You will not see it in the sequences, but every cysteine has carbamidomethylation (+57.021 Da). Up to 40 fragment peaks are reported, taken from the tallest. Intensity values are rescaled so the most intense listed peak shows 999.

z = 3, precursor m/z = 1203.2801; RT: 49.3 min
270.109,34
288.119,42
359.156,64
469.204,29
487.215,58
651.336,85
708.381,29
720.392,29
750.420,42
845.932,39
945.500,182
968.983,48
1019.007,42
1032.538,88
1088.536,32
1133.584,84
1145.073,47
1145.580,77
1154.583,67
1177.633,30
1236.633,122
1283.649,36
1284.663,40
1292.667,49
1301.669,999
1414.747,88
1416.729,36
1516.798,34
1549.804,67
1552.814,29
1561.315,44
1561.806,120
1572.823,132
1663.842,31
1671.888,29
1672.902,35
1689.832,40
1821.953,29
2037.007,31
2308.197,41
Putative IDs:
1. ASEAQPPVARTQPSSGVDSAVGTLPATSPQSTSVQAK: 0.90
Modified residues: none
Molecular formula: C151H251N45O57
Theoretical neutral mass: 3606.8125 Da
Intensity explained: 82%
Bond coverage: 13 of 36
Organism: Homo sapiens
Stretches of unproven order: A1-E3, P6-Q12, P13-V17, D18-A20, G22-T23, P25-A26, P29-Q30, S31-K37
Fragment ions: y7 at 720.392; y9 at 945.500; y10 at 1032.538; y11 at 1133.584; y13 at 1301.669; y13^2 at 651.336; y14 at 1414.747; y16 at 1572.823; y17 at 1671.888; y32^2 at 1561.315; b3 at 288.119; b4 at 359.156; b5 at 487.215; b12 at 1236.633; b17 at 1663.842; b20^2 at 968.983; y13-H2O at 1283.649; y32-NH3^2 at 1552.814; b3-H2O at 270.109; b5-H2O at 469.204; b23-H2O^2 at 1088.536; b24-H2O^2 at 1145.073; b24-NH3^2 at 1145.580; y13-H2O isotope at 1284.663; y32^2 isotope at 1561.806; y17 isotope at 1672.902

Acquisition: The sample derives from Homo sapiens. Sample conditions: strain: U2OS; treatment: untreated; time: 0 h; extract: His10-SUMO-2 conjugate purification (denaturing). Proteins were proteolysed with trypsin. MS/MS fragmentation: HCD.